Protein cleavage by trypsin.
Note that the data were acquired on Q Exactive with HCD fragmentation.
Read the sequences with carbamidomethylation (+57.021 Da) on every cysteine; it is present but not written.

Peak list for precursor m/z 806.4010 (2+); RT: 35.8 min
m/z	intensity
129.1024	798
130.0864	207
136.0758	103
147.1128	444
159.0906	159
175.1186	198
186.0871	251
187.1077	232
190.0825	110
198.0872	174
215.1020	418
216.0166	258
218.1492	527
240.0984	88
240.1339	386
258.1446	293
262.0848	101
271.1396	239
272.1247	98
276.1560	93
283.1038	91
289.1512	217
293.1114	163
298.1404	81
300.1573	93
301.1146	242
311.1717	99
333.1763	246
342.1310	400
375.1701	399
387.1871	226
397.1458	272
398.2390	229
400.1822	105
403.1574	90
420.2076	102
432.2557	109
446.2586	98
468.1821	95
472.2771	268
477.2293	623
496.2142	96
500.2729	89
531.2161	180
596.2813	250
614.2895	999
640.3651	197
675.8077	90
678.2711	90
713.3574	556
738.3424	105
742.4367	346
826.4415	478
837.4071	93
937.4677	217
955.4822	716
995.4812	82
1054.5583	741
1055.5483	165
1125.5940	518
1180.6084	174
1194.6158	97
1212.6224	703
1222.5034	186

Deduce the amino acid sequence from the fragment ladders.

The precursor ion at m/z 806.4010 carries charge 2+, so its neutral mass is 1610.787 Da.

We read the y series from the C-terminus, starting from water plus a proton (19.018):
y1 147.1128: +128.0950 = K
y2 218.1492: +71.0364 = A
y3 333.1763: +115.0271 = D
y4 420.2076: +87.0313 = S
y5 477.2293: +57.0217 = G
y6 614.2895: +137.0602 = H
y7 713.3574: +99.0679 = V
y8 826.4415: +113.0841 = L/I
y9 955.4822: +129.0407 = E
y10 1054.5583: +99.0761 = V
y11 1125.5940: +71.0357 = A
y12 1212.6224: +87.0284 = S
Spacing between the final y ion and MH+: 399.17 = an unread stretch

Start at 1.007 (a proton) and follow the b series from the N-terminus:
b2 215.1020: +214.0947 = a gap (could be D + V, in either order)
b3 272.1247: +57.0227 = G
b4 400.1822: +128.0575 = Q

Sequence with mass gaps: <214.0947>GQSAVELVHGSDAK. L is written for L/I.

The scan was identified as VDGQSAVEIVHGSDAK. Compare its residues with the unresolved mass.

Gap 214.0947 -> VD (214.095)
Whole peptide: calculated 1610.790 Da, measured 1610.787.

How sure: 0.99
Fragment assignments: 614.2895 = y6 | 129.1024 = y1-H2O | 1054.5583 = y10 | 955.4822 = y9 | 1212.6224 = y12 | 477.2293 = y5 | 713.3574 = y7 | 218.1492 = y2 | 1125.5940 = y11 | 826.4415 = y8 | 147.1128 = y1 | 215.1020 = b2 | 240.1339 = int. SAV-H2O | 258.1446 = int. SAV | 397.1458 = int. HGSD | 186.0871 = int. GQ | 596.2813 = y6-H2O | 333.1763 = y3 | 301.1146 = int. DGQ | 187.1077 = a2 | 387.1871 = int. SAVE | 937.4677 = y9-H2O | 130.0864 = y1-NH3 | 400.1822 = b4 | 420.2076 = y4 | 272.1247 = b3 | 1194.6158 = y12-H2O | 300.1573 = int. AVE